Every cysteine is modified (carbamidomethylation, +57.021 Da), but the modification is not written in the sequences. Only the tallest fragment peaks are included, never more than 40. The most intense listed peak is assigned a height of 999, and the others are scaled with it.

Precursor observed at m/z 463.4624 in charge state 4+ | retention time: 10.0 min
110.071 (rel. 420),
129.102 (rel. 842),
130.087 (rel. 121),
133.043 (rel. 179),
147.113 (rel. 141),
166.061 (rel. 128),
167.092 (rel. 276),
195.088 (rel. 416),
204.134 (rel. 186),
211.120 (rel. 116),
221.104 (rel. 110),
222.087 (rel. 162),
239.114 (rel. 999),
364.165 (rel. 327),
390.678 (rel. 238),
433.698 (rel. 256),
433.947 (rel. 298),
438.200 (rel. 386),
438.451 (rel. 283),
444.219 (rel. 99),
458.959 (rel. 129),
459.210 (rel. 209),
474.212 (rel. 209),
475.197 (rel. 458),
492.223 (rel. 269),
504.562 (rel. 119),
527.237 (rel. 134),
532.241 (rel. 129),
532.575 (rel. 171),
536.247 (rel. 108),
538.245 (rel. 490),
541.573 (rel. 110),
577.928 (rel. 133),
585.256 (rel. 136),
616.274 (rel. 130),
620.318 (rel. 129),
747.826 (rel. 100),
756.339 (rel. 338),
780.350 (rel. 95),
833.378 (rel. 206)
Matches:
* THTGERPYECKQCGK 99%
Intensity explained: 75%
Matched peaks:
110.071 (rel. 420) = imm(H),
129.102 (rel. 842) = y(1)-18,
130.087 (rel. 121) = y(1)-17,
133.043 (rel. 179) = imm(C(cam)),
147.113 (rel. 141) = y(1),
166.061 (rel. 128) = n/a,
167.092 (rel. 276) = n/a,
195.088 (rel. 416) = n/a,
204.134 (rel. 186) = y(2),
211.120 (rel. 116) = a(2),
221.104 (rel. 110) = b(2)-18,
222.087 (rel. 162) = n/a,
239.114 (rel. 999) = b(2),
364.165 (rel. 327) = y(3),
390.678 (rel. 238) = y(6)(2+),
433.698 (rel. 256) = n/a,
433.947 (rel. 298) = n/a,
438.200 (rel. 386) = y(14)(4+),
438.451 (rel. 283) = y(14)(4+) isotope,
444.219 (rel. 99) = TGER internal,
458.959 (rel. 129) = parent-18(4+),
459.210 (rel. 209) = parent-17(4+),
474.212 (rel. 209) = y(4)-18,
475.197 (rel. 458) = y(4)-17,
492.223 (rel. 269) = y(4),
504.562 (rel. 119) = y(12)(3+),
527.237 (rel. 134) = b(9)-18(2+),
532.241 (rel. 129) = n/a,
532.575 (rel. 171) = n/a,
536.247 (rel. 108) = b(9)(2+),
538.245 (rel. 490) = y(13)(3+),
541.573 (rel. 110) = n/a,
577.928 (rel. 133) = n/a,
585.256 (rel. 136) = y(9)(2+),
616.274 (rel. 130) = n/a,
620.318 (rel. 129) = y(5),
747.826 (rel. 100) = y(12)-17(2+),
756.339 (rel. 338) = y(12)(2+),
780.350 (rel. 95) = y(6),
833.378 (rel. 206) = n/a

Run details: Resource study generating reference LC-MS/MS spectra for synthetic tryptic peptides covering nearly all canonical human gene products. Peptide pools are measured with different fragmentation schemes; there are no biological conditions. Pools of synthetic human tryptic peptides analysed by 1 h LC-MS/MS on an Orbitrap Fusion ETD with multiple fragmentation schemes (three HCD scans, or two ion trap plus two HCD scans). Sample conditions: run type: standard. Method used for fragmentation: HCD. Source: synthetic peptides.